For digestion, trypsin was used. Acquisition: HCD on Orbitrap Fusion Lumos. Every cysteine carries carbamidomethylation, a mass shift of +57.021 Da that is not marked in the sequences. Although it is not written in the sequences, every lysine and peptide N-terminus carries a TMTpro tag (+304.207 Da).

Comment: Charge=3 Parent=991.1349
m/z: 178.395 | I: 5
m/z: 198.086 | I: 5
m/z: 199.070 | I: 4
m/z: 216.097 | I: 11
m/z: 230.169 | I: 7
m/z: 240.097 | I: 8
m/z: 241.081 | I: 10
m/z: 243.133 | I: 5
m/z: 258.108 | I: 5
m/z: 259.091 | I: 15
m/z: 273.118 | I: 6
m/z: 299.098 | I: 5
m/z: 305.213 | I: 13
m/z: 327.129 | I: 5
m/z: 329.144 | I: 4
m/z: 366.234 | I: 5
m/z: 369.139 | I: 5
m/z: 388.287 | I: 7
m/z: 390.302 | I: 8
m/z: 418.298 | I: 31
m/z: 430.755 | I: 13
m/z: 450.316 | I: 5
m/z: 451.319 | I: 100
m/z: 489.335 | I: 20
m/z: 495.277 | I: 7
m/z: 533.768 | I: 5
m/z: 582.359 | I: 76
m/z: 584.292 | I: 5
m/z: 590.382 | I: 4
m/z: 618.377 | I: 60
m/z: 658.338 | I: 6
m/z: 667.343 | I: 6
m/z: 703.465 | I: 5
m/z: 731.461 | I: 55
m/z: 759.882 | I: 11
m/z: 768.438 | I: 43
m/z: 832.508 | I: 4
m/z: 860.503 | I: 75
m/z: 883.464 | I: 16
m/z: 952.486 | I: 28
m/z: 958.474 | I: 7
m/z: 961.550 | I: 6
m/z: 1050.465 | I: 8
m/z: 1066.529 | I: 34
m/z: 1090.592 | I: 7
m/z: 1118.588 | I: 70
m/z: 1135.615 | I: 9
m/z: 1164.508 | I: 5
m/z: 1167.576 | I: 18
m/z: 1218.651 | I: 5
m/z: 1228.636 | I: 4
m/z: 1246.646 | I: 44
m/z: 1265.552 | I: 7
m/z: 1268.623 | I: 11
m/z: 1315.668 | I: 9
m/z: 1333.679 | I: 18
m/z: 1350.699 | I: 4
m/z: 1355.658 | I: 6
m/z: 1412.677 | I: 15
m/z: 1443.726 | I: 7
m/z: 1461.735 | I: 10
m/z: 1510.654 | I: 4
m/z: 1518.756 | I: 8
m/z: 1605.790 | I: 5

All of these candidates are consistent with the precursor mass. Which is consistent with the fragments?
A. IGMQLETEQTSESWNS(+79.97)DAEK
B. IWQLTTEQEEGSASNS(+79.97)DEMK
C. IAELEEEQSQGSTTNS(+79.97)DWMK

C, peptide IAELEEEQSQGSTTNS(+79.97)DWMK. Number of matched b and y ions: 2 for A, 4 for B and 19 for C.

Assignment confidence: near certain, 99%
Identified fragments: int(QS-H2O) 198.086; int(QS) 216.097; int(EQ-H2O) 240.097; int(EE-H2O) 241.081; int(EL) 243.133; int(EQ) 258.108; int(EE) 259.091; int(SQG) 273.118; cleaved tag 305.213; a1 390.302; b1 418.298; y1 451.319; b2 489.335; y6-H3PO4²⁺ 533.768; y2 582.359; y7-H3PO4²⁺ 584.292; a3 590.382; b3 618.377; a4 703.465; b4 731.461; y3 768.438; a5 832.508; b5 860.503; y4 883.464; y5-H3PO4 952.486; prec-H3PO4³⁺ 958.474; y5 1050.465; y6-H3PO4 1066.529; a7 1090.592; b7 1118.588; y6 1164.508; y7-H3PO4 1167.576; a8 1218.651; b8-H2O 1228.636; b8 1246.646; y7 1265.552; y8-H3PO4 1268.623; b9-H2O 1315.668; b9 1333.679; y9-H3PO4 1355.658; y10-H3PO4 1412.677; b10-H2O 1443.726; b10 1461.735; y10 1510.654; b11 1518.756; b12 1605.790